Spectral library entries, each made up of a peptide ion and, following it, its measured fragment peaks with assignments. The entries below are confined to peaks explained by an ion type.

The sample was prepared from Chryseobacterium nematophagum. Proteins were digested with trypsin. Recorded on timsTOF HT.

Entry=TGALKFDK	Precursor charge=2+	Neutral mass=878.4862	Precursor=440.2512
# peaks
230.113=4 b3
242.187=3 internal-LK
244.128=1 y2-H2O
262.139=6 y2
313.225=2 internal-ALK
315.203=2 a4
343.200=2 b4
389.257=3 internal-LKF
391.198=13 y3-H2O
409.209=39 y3
460.294=4 internal-ALKF
471.294=1 b5
504.282=8 internal-LKFD
519.293=14 y4-H2O
520.276=3 y4-NH3
537.304=58 y4
600.351=2 b6-H2O
618.361=6 b6
632.377=5 y5-H2O
650.389=56 y5
703.418=3 y6-H2O
715.381=2 b7-H2O
721.425=52 y6
733.389=14 b7
760.439=4 y7-H2O
778.447=100 y7
879.496=26 prec
ID confidence: 0.99

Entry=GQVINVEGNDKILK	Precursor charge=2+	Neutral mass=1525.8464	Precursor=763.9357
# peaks
285.155=20 b3
327.202=4 internal-VIN
373.276=2 y3
381.210=2 b4-NH3
398.241=5 b4
484.291=2 a5
501.382=7 y4
508.286=2 y9^2
512.287=4 b5
556.803=4 y10-NH3^2
565.318=10 y10^2
583.357=2 a6
611.350=9 b6
613.347=2 y11-NH3^2
722.375=2 b7-H2O
730.450=6 y6
740.395=5 b7
755.410=6 prec-NH3^2
787.470=22 y7
898.499=7 y8-H2O
911.461=2 b9
916.511=50 y8
997.573=2 y9-H2O
1015.573=21 y9
1111.597=4 y10-H2O
1129.620=35 y10
1154.590=2 b11
1225.668=2 y11-NH3
1242.709=47 y11
1267.666=5 b12
1341.777=15 y12
1380.723=1 b13
1526.856=100 prec
ID confidence: 0.99